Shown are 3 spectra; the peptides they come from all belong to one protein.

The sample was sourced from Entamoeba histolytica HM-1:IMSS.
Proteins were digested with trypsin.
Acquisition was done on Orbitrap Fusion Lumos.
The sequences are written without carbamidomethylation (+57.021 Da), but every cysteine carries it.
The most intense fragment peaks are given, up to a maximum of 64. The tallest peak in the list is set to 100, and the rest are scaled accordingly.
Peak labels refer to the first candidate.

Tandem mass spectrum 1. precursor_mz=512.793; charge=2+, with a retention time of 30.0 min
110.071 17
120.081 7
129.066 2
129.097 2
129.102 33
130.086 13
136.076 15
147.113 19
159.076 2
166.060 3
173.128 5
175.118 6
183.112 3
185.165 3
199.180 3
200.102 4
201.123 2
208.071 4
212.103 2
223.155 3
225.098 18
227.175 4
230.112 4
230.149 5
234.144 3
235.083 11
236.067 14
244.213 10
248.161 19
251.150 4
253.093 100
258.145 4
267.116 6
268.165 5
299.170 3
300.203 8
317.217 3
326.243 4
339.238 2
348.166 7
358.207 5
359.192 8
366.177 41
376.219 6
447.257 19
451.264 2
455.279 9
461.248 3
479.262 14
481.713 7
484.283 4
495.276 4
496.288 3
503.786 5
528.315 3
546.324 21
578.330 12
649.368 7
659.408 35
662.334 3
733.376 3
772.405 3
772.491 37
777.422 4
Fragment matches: 253.093 is b2, 366.177 is b3, 772.491 is y7, 659.408 is y6, 129.102 is y1-H2O, 546.324 is y5, 147.113 is y1, 248.161 is y2, 447.257 is y4, 225.098 is a2, 110.071 is immonium H, 479.262 is b4, 130.086 is y1-NH3, 578.330 is b5, 235.083 is b2-H2O, 455.279 is y8 2+, 359.192 is y3-NH3, 348.166 is b3-H2O, 649.368 is b6, 376.219 is y3, 230.149 is y2-H2O, 358.207 is y3-H2O, 503.786 is precursor-H2O 2+, 200.102 is internal AQ, 251.150 is internal HL, 227.175 is internal LI, 326.243 is internal LIV, 777.422 is b7, 230.112 is internal QT, 299.170 is internal VAQ, 461.248 is b4-H2O, 223.155 is internal HL-CO, 199.180 is internal LI-CO, 528.315 is y5-H2O, 451.264 is a4, 212.103 is internal QT-H2O
ID: DHLIVAQTK
How sure: high
Lower-ranked matches: none

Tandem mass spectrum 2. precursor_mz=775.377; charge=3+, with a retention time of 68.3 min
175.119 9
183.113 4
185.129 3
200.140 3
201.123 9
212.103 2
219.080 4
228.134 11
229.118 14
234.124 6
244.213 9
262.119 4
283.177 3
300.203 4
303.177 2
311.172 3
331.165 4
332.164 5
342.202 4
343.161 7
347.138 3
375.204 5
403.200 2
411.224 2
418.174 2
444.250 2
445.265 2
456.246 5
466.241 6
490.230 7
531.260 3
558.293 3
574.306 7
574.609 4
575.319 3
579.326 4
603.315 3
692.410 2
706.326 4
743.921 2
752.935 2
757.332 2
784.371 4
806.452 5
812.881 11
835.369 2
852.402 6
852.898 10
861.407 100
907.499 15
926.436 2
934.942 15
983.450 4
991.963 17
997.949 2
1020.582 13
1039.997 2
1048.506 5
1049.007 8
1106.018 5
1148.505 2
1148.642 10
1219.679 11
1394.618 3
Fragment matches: 861.407 is y15 2+, 991.963 is y17 2+, 934.942 is y16 2+, 229.118 is b2, 812.881 is y14 2+, 228.134 is internal IN, 852.898 is y15-NH3 2+, 175.119 is y1, 201.123 is a2, 1049.007 is y18 2+ iso1, 574.306 is y4, 343.161 is internal DIN, 490.230 is internal DINF, 852.402 is y6, 234.124 is internal NF-CO, 1048.506 is y18 2+, 375.204 is internal INF, 456.246 is b4, 1106.018 is y19 2+, 262.119 is internal NF, 983.450 is y17-NH3 2+, 706.326 is y11 2+, 784.371 is y13 2+, 342.202 is b3, 311.172 is internal PGGV, 1394.618 is y11-NH3, 575.319 is a5, 603.315 is b5, 200.140 is internal IN-CO, 926.436 is y16-NH3 2+, 212.103 is internal PGG, 835.369 is y6-NH3, 445.265 is y3, 1039.997 is y18-NH3 2+
ID: IDINFPGGVSTEEIYDENRR
How sure: high
Lower-ranked matches: none
Likely also present: IAM[Oxidation]AQLTNLLYQR, charge 2, m/z 775.92; its peaks: 185.129 is b2, 303.177 is y2, 332.164 is b3, 403.200 is b4, 466.241 is y3, 531.260 is b5, 579.326 is y4, 692.410 is y5, 806.452 is y6, 907.499 is y7, 1020.582 is y8, 1148.642 is y9, 1219.679 is y10

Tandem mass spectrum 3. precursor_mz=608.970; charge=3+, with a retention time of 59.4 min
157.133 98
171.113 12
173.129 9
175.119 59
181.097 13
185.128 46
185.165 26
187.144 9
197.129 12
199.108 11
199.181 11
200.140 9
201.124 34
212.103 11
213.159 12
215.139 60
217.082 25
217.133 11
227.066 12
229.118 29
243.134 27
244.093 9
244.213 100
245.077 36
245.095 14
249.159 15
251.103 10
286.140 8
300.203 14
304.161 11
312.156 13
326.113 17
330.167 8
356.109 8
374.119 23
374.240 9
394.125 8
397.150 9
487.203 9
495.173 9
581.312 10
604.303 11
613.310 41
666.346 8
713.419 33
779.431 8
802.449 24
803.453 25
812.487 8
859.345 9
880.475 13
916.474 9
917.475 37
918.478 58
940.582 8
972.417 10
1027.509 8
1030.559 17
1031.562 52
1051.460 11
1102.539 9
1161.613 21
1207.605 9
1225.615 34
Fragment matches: 215.139 is a2, 613.310 is y10 2+, 1225.615 is y10, 243.134 is b2, 1161.613 is y10-CH4SO, 880.475 is y7, 604.303 is y10-H2O 2+, 581.312 is y10-CH4SO 2+, 487.203 is b4, 1207.605 is y10-H2O, 779.431 is y6, 1027.509 is y8, 330.167 is a3, 666.346 is y5
ID: IEDEIPTM[Oxidation]TIDEFKK
How sure: high
Lower-ranked matches: none

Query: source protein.
Rho GTPase activating protein, putative (EHI_187110, C4LVS8).

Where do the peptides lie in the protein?
DHLIVAQTK (233-241), IDINFPGGVSTEEIYDENRR (242-261), IEDEIPTMTIDEFKK (623-637).

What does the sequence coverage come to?
They cover 5% of the protein, 44 of its 894 residues.